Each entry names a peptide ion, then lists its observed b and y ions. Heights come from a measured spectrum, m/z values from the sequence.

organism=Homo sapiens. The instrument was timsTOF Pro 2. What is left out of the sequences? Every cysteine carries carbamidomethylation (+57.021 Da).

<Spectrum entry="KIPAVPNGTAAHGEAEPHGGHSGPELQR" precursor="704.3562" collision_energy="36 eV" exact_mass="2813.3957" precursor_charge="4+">
<mz_array>416.262 509.345 519.260 636.316 642.357 699.378 736.355 786.410 829.388 897.917 923.469 946.474 980.491 1019.478 1037.512 1047.989 1271.624</mz_array>
<intensity_array>75 60 52 61 63 18 57 50 100 50 68 47 34 53 36 9 43</intensity_array>
<annotation>"y3+" "b5+" "y10++" "y12++" "y5+" "y6+" "y14++" "y7+" "y16++" "y17++" "y8+" "b20++" "y9+" "y20++" "y10+" "y21++" "y12+"</annotation>
</Spectrum>

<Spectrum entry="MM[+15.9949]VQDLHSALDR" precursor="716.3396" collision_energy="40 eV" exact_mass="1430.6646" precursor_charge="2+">
<mz_array>279.083 378.152 474.267 561.299 621.237 698.358 811.442 871.380 926.469 958.412 1054.528 1153.596 1257.560</mz_array>
<intensity_array>97 97 85 40 64 62 100 98 48 85 52 46 47</intensity_array>
<annotation>"b2+" "b3+" "y4+" "y5+" "b5+" "y6+" "y7+" "b7+" "y8+" "b8+" "y9+" "y10+" "b11+"</annotation>
</Spectrum>

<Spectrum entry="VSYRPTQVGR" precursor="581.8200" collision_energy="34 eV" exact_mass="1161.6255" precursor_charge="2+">
<mz_array>331.209 506.272 560.315 657.368 704.373 832.431 931.500 988.521</mz_array>
<intensity_array>58 51 53 100 52 50 68 60</intensity_array>
<annotation>"y3+" "b4+" "y5+" "y6+" "b6+" "b7+" "b8+" "b9+"</annotation>
</Spectrum>

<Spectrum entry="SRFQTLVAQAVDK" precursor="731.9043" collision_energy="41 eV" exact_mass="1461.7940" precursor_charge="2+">
<mz_array>244.140 391.209 432.245 519.267 560.304 620.315 631.341 733.399 832.468 843.493 903.505 944.541 1072.600 1102.600 1201.669 1219.668 1316.696</mz_array>
<intensity_array>100 93 73 41 31 41 28 100 45 38 36 29 23 33 13 29 40</intensity_array>
<annotation>"b2+" "b3+" "y4+" "b4+" "y5+" "b5+" "y6+" "b6+" "b7+" "y8+" "b8+" "y9+" "y10+" "b10+" "b11+" "y11+" "b12+"</annotation>
</Spectrum>

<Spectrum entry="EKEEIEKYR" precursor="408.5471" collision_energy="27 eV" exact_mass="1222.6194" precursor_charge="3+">
<mz_array>338.182 387.187 466.277 595.320 708.404 837.446</mz_array>
<intensity_array>100 43 91 50 19 45</intensity_array>
<annotation>"y2+" "b3+" "y3+" "y4+" "y5+" "y6+"</annotation>
</Spectrum>

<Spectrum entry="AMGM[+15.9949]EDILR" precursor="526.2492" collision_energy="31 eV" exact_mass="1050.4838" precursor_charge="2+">
<mz_array>260.106 401.287 516.314 645.357 792.392 849.413 980.454</mz_array>
<intensity_array>49 77 56 57 43 100 54</intensity_array>
<annotation>"b3+" "y3+" "y4+" "y5+" "y6+" "y7+" "y8+"</annotation>
</Spectrum>

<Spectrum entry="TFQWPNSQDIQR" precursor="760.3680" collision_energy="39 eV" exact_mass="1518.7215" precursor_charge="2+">
<mz_array>249.123 377.182 416.262 531.289 563.261 659.347 660.314 746.379 774.357 860.422 861.389 957.475 989.448 1104.474 1143.554 1271.613</mz_array>
<intensity_array>38 27 28 31 51 5 34 30 24 30 4 100 21 18 27 25</intensity_array>
<annotation>"b2+" "b3+" "y3+" "y4+" "b4+" "y5+" "b5+" "y6+" "b6+" "y7+" "b7+" "y8+" "b8+" "b9+" "y9+" "y10+"</annotation>
</Spectrum>

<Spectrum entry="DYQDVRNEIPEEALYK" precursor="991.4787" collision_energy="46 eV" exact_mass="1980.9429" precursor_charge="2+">
<mz_array>310.176 494.297 621.251 623.340 777.353 849.435 962.519 1020.438 1133.522 1359.618 1559.697 1575.801</mz_array>
<intensity_array>100 38 34 44 64 78 33 85 38 18 19 8</intensity_array>
<annotation>"y2+" "y4+" "b5+" "y5+" "b6+" "y7+" "y8+" "b8+" "b9+" "b11+" "b13+" "y13+"</annotation>
</Spectrum>

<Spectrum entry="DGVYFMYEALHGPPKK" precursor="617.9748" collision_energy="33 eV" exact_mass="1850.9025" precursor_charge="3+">
<mz_array>272.124 332.200 372.261 435.187 469.313 488.782 526.335 570.314 582.256 635.834 663.394 709.368 713.296 776.478 789.358 790.900 847.515 868.945 976.557 1139.621 1270.661 1417.730</mz_array>
<intensity_array>73 65 51 46 64 58 51 64 53 48 33 100 25 46 5 89 37 30 30 38 20 33</intensity_array>
<annotation>"b3+" "y6++" "y3+" "b4+" "y4+" "y9++" "y5+" "y10++" "b5+" "y11++" "y6+" "y12++" "b6+" "y7+" "b14++" "y13++" "y8+" "y15++" "y9+" "y10+" "y11+" "y12+"</annotation>
</Spectrum>

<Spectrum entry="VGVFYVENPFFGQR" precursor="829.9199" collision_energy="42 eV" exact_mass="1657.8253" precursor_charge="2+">
<mz_array>303.178 507.267 566.297 654.336 665.366 751.389 794.408 865.432 908.451 994.474 1093.542 1256.606 1403.674</mz_array>
<intensity_array>77 48 70 41 48 100 70 45 37 37 42 16 23</intensity_array>
<annotation>"y2+" "y4+" "b5+" "y5+" "b6+" "y6+" "b7+" "y7+" "b8+" "y8+" "y9+" "y10+" "y11+"</annotation>
</Spectrum>

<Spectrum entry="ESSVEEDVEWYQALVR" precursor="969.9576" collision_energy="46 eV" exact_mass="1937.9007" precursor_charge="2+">
<mz_array>458.309 586.367 661.268 749.430 875.363 935.510 1004.405 1064.552 1163.621 1278.648 1407.690 1536.733</mz_array>
<intensity_array>78 49 31 61 48 100 26 48 8 51 53 38</intensity_array>
<annotation>"y4+" "y5+" "b6+" "y6+" "b8+" "y7+" "b9+" "y8+" "y9+" "y10+" "y11+" "y12+"</annotation>
</Spectrum>

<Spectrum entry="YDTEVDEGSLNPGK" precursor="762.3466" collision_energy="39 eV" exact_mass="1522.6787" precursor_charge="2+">
<mz_array>279.098 301.187 380.145 415.230 509.188 608.256 615.346 672.367 723.283 801.410 852.326 909.347 916.437 996.379 1015.505 1109.463 1144.548 1223.506 1245.596 1360.623</mz_array>
<intensity_array>17 65 46 96 68 100 35 51 41 37 44 30 88 35 38 33 19 65 37 62</intensity_array>
<annotation>"b2+" "y3+" "b3+" "y4+" "b4+" "b5+" "y6+" "y7+" "b6+" "y8+" "b7+" "b8+" "y9+" "b9+" "y10+" "b10+" "y11+" "b11+" "y12+" "y13+"</annotation>
</Spectrum>